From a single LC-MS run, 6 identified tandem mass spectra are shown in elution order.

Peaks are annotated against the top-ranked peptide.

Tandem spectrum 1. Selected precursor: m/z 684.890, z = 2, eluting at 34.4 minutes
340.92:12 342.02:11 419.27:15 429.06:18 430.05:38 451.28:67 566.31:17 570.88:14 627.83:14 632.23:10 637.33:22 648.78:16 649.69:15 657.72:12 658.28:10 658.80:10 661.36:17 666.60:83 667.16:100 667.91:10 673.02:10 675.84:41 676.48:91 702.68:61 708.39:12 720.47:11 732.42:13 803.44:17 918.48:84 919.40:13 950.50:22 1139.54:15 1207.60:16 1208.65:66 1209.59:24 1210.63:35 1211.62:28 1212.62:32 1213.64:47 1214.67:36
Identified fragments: y1 +K[TMTpro] = 451.28; y2 +D = 566.31; y3 +A = 637.33; y4 +A = 708.39; y7 +GGQ = 950.50; b1 +[TMTpro]-N = 419.27; b4 +GGQ = 661.36; b5 +A = 732.42; b6 +A = 803.44; b7 +D = 918.48; p-18^2 = 675.84; b7 isotope = 919.40
Hits:
1. [TMTpro]-NGGQAADK[TMTpro], 0.99
Protein match: UPF0182 protein KY5_5326 (KY5_5326, A0A291QFT9); Observed mass: 1367.765 Da

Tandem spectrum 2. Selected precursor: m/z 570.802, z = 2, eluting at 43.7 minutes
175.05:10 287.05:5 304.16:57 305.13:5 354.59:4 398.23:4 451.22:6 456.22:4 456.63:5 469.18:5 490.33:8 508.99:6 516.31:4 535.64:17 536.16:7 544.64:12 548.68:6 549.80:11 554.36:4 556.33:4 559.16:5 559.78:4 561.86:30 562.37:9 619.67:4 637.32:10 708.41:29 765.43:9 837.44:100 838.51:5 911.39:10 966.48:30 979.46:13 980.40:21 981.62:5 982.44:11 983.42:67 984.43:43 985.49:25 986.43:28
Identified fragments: y1 +R = 175.05; y2 +E = 304.16; y6 = 765.43; b2 +[TMTpro]-AN = 490.33; b3 +F = 637.32; b4 +A = 708.41; b5 +E = 837.44; b6 +E = 966.48; y2-17 = 287.05; p-18^2 = 561.86; b5 isotope = 838.51
Hits:
1. [TMTpro]-ANFAEER, 0.99
Observed mass: 1139.589 Da

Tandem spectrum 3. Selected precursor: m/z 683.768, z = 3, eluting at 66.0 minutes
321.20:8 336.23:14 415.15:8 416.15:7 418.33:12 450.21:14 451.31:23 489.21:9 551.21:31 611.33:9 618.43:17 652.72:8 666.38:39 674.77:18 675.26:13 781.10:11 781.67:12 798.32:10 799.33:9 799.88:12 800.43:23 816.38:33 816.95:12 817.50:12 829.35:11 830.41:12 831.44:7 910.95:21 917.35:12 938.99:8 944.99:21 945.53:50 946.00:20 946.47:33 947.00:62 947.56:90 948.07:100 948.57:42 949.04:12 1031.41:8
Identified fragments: y1 +K[TMTpro] = 451.31; y9^2 = 781.10; y10^2 +A = 816.38; b1 +[TMTpro]-L = 418.33; b2 +A = 489.21; b10^2 = 800.43
Hits:
1. [TMTpro]-LAGAYATTLK[TMTpro]K[TMTpro], 0.90
Observed mass: 2048.282 Da

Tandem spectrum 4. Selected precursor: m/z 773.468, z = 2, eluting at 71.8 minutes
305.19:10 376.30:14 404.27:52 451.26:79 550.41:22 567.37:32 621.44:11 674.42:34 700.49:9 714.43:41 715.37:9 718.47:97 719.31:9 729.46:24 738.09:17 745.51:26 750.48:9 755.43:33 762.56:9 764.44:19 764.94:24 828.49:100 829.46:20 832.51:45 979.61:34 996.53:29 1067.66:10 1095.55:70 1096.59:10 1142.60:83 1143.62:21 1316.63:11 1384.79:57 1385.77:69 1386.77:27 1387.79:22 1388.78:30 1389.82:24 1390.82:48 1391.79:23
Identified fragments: y1 +K[TMTpro] = 451.26; y2 +V = 550.41; y3 +A = 621.44; y4 +P = 718.47; y5 +N = 832.51; y6 +F = 979.61; y7 +Y = 1142.60; b1 +[TMTpro]-V = 404.27; b2 +Y = 567.37; b3 +F = 714.43; b4 +N = 828.49; b6 +PA = 996.53; b7 +V = 1095.55; y4-18 = 700.49; a1 = 376.30; a7 = 1067.66; p-18^2 = 764.44; b3 isotope = 715.37; y4 isotope = 719.31; b4 isotope = 829.46; b7 isotope = 1096.59; y7 isotope = 1143.62
Hits:
1. [TMTpro]-VYFNPAVK[TMTpro], 0.99
Protein match: Chitosanase (KY5_6563c, A0A291QIP2); Observed mass: 1544.921 Da

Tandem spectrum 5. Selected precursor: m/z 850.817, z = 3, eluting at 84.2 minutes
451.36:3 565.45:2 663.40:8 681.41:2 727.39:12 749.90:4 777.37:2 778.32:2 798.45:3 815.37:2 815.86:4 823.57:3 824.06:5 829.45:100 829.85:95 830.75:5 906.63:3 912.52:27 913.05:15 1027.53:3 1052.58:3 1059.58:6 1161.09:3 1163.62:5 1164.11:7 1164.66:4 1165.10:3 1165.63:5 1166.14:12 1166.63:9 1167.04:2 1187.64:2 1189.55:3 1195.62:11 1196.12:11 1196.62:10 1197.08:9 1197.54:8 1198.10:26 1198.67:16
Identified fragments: y1 +K[TMTpro] = 451.36; y3 +M[Oxidation]E = 727.39; y6 +PID = 1052.58; y15^2 = 1059.58; b10^2 = 749.90; b11^2 +P = 798.45; b13^2 +ID = 912.52
Hits:
1. [TMTpro]-QGQVINWIVRPIDM[Oxidation]EK[TMTpro], 0.90
Protein match: Uncharacterized protein (KY5_6403c, A0A291QI82); Observed mass: 2549.429 Da

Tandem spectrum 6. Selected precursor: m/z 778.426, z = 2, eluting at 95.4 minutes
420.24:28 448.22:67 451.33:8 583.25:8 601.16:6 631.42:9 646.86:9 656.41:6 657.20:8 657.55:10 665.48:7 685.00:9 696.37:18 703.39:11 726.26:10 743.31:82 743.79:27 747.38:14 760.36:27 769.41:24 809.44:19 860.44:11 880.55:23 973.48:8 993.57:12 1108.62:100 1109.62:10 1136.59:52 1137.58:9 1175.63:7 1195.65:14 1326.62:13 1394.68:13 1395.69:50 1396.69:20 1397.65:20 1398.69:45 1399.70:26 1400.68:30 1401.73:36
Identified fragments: y3 +SWR = 448.22; y6 +ALD = 747.38; y7 +L = 860.44; y8 +L = 973.48; y9 +Y = 1136.59; b1 +[TMTpro]-D = 420.24; b2 +Y = 583.25; b3 +L = 696.37; b4 +L = 809.44; b5 +A = 880.55; b6 +L = 993.57; b7 +D = 1108.62; b8 +S = 1195.65; p-18^2 = 769.41; b7 isotope = 1109.62; y9 isotope = 1137.58
Hits:
1. [TMTpro]-DYLLALDSWR, 0.99
Observed mass: 1554.837 Da

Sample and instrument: Origin (species): Streptomyces formicae. Experimental condition: material: whole-cell biomass; medium: SFM agar; time: 5 days growth. Digestion was done with trypsin. Tandem mass spectra were obtained on Orbitrap Eclipse by means of CID fragmentation. Fragments were measured at unit resolution, so match them within 0.5 m/z.